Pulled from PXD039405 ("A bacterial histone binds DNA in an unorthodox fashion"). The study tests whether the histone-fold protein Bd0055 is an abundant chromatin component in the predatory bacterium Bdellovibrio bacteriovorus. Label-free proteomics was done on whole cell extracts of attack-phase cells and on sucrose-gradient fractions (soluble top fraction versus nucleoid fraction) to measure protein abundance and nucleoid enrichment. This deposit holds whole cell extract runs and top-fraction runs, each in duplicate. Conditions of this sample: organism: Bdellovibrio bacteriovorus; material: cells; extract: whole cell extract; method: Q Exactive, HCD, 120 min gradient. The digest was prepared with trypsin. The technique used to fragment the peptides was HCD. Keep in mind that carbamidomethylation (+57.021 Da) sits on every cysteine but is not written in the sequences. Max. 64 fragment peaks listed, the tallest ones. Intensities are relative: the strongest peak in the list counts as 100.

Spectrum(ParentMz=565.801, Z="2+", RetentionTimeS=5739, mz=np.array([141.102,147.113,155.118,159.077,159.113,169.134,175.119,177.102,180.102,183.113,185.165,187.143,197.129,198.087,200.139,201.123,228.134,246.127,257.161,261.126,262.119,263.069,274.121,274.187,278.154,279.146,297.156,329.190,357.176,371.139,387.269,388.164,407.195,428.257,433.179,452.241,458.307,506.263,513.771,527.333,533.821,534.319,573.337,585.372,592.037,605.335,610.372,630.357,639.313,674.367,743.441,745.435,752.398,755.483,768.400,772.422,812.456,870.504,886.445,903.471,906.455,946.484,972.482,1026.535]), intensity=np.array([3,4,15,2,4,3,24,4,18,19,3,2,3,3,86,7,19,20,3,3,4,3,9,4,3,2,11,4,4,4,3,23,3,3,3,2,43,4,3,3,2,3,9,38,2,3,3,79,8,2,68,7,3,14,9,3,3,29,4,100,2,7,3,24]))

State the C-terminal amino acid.
Arginine, R.

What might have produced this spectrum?
#1 NLCLGDAIVR: 99%

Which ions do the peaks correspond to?
y(8) (903.471), a(2) (200.139), y(6) (630.357), y(7) (743.441), y(4) (458.307), y(1) (175.119), b(3) (388.164), LC-CO internal (246.127), b(2) (228.134), y(5) (573.337), LC internal (274.121), y(2) (274.187), LGDA internal (357.176), b(3)-NH3 (371.139), y(8)-NH3 (886.445), y(2)-NH3 (257.161), y(3) (387.269), y(8)++ (452.241)

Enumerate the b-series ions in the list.
b2 and b3.